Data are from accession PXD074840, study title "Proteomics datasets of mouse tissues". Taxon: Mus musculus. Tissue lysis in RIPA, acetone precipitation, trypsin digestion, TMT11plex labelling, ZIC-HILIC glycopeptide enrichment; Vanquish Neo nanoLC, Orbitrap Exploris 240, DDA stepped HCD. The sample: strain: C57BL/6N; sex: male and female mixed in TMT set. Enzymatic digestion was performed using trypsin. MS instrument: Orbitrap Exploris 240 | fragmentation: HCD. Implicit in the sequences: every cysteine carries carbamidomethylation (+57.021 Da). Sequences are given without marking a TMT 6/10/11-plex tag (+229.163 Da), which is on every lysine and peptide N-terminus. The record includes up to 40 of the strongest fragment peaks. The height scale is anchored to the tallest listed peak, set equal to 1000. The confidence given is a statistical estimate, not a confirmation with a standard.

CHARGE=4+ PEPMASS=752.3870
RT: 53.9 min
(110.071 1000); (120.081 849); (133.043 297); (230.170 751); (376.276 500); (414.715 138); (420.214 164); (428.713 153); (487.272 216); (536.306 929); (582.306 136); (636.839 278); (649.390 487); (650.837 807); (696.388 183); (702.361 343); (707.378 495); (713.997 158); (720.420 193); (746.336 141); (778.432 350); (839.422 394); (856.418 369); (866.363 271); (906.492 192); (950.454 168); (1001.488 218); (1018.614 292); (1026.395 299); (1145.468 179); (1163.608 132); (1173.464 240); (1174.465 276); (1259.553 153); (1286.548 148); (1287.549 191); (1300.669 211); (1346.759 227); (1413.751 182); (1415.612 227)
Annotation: {"376.276": "y1", "536.306": "y2", "649.390": "y3", "778.432": "y4", "906.492": "y5", "696.388": "b4", "856.418": "b5", "428.713": "b5++", "1163.608": "b8", "582.306": "b8++", "1300.669": "b9", "650.837": "b9++", "1413.751": "b10", "707.378": "b10++", "1001.488": "b16++", "110.071": "immonium H", "133.043": "immonium C(cam)", "230.170": "tag ion"}
Assignment: LSEHCPPLHIPGSMSEVQELCK [99%]
Chemical formula: C124[13C]8H214N32[15N]2O39S3
Theoretical neutral mass: 3005.5179 Da
Error: +0.3 ppm
Intensity explained: 57%
Backbone bonds with an ion: 11 of 21
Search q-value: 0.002
From protein: Troponin I, fast skeletal muscle (Tnni2, P13412)
Organism: Mus musculus
Neutral mass: 3005.519 Da
Termini: one end was not made by the enzyme